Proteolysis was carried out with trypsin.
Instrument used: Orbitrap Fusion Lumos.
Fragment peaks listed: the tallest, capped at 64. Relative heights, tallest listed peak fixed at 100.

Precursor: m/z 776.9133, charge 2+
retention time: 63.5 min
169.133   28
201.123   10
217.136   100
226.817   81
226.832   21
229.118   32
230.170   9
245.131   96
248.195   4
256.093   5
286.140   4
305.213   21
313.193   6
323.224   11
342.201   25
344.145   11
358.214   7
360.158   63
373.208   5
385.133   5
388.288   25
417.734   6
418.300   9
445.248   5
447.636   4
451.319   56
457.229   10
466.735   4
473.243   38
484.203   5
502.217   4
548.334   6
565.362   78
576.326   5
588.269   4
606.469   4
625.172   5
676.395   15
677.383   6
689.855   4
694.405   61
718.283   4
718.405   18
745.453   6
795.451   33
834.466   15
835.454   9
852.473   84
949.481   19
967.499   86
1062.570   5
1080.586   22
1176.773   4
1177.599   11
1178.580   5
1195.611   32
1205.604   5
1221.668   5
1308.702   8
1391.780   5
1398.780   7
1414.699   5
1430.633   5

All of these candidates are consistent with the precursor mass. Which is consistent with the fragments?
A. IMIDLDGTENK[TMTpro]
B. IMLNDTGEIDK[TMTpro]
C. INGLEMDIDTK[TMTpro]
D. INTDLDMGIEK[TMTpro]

A - IMIDLDGTENK[TMTpro].

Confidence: very high, 99%
Annotated peaks: 217.136 a(2)+, 245.131 b(2)+, 967.499 y(6)+, 852.473 y(5)+, 565.362 y(2)+, 360.158 MID internal, 694.405 y(3)+, 451.319 y(1)+, 473.243 b(4)+, 795.451 y(4)+, 1195.611 y(8)+, 229.118 ID internal, 342.201 IDL internal, 1080.586 y(7)+, 305.213 cleaved tag, 834.466 y(5)-H2O+, 676.395 y(3)-H2O+, 1177.599 y(8)-H2O+, 344.145 DLD internal, 201.123 ID-CO internal, 457.229 IDLD internal, 835.454 y(5)-NH3+, 1308.702 y(9)+, 358.214 b(3)+, 548.334 y(2)-NH3+, 417.734 y(5)-H2O++, 677.383 y(3)-NH3+, 1062.570 y(7)-H2O+, 1178.580 y(8)-NH3+, 445.248 a(4)+, 286.140 LDG internal